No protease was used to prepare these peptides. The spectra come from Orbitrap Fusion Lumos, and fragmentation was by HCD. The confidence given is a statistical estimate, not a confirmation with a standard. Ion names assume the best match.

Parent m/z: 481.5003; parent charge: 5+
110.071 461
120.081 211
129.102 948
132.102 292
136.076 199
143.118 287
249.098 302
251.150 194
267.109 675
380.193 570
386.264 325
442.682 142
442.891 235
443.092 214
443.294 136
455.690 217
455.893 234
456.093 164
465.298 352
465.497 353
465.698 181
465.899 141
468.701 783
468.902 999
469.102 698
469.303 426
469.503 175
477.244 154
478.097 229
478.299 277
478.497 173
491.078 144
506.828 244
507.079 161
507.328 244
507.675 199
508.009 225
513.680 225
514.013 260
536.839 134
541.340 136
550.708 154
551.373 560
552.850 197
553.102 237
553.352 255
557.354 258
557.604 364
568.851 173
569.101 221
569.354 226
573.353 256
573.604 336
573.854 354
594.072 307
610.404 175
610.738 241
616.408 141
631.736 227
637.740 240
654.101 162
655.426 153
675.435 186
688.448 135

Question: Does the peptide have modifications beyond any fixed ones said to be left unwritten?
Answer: Yes, it carries acetylation on the N-terminus and oxidation on M5.

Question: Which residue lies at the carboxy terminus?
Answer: It is leucine or isoleucine (L/I).

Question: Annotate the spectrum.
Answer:
110.071: immonium H
132.102: y1
249.098: b2-H2O
267.109: b2
380.193: b3
386.264: y6(2+)
455.690: y18(5+)
455.893: y18(5+) isotope
456.093: y18(5+) 2nd isotope
468.701: precursor-CH4SO(5+)
468.902: precursor-CH4SO(5+) isotope
469.102: precursor-CH4SO(5+) 2nd isotope
469.303: precursor-CH4SO(5+) 3rd isotope
477.244: b4
478.097: precursor-NH3(5+)
478.299: precursor-NH3(5+) isotope
478.497: precursor-NH3(5+) 2nd isotope
507.328: y8(2+)
513.680: y12(3+)
514.013: y12(3+) isotope
551.373: y13(3+)
594.072: y14(3+)
675.435: y16(3+)

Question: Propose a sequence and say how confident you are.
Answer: [Acetyl]-SHLPM[Oxidation]KLLRKKIEKRNLKL (firm)